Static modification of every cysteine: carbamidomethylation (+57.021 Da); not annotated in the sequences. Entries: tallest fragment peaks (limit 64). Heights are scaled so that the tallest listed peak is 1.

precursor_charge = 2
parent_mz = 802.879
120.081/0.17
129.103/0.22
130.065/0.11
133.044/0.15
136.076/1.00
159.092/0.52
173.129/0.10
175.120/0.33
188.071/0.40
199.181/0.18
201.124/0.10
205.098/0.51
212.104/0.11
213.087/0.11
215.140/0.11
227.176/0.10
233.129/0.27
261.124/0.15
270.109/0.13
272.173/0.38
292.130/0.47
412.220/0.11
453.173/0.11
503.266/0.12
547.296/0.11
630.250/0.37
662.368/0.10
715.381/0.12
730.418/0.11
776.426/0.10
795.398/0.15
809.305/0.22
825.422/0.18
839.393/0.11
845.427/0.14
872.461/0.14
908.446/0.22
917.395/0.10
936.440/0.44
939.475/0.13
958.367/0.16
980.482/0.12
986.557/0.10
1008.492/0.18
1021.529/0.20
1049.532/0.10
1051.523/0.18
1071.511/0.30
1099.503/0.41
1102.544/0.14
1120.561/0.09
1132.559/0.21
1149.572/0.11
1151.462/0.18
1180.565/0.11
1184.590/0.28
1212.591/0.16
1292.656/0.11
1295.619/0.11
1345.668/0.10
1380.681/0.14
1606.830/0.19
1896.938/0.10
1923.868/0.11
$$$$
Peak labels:
C(cam) immonium	133.044
Y immonium	136.076
W immonium	159.092
y(1)	205.098
int. PGG	212.104
a(2)	233.129
b(2)	261.124
y(2)	292.130
int. PGGTV	412.220
b(8)	825.422
y(7)	917.395
b(9)	939.475
a(10)	1071.511
b(10)	1099.503
a(11)	1184.590
b(11)	1212.591
b(12)-H2O	1295.619
Matches:
  YPGGTVIHNCITSW (firm)
Chemical formula: C72H105N19O21S
Calculated monoisotopic mass: 1603.7453 Da
Cleavages seen: 8 of 13
Protein: Phosphomannomutase/phosphoglucomutase (algC, A0ABY3Z534)
Position in protein: 275-288
Taxon: Streptomyces rimosus
Observed mass: 1603.743 Da

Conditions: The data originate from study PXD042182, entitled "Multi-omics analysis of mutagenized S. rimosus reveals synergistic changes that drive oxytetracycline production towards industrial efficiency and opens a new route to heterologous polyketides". This sample is of Streptomyces rimosus subsp. rimosus origin. Recorded for this sample: material: cells. Digestion enzyme: trypsin. The mass spectrometer used for acquisition was Q Exactive HF. The peak lists were processed by MaxQuant, which moves fragments of known charge to their 1+ m/z.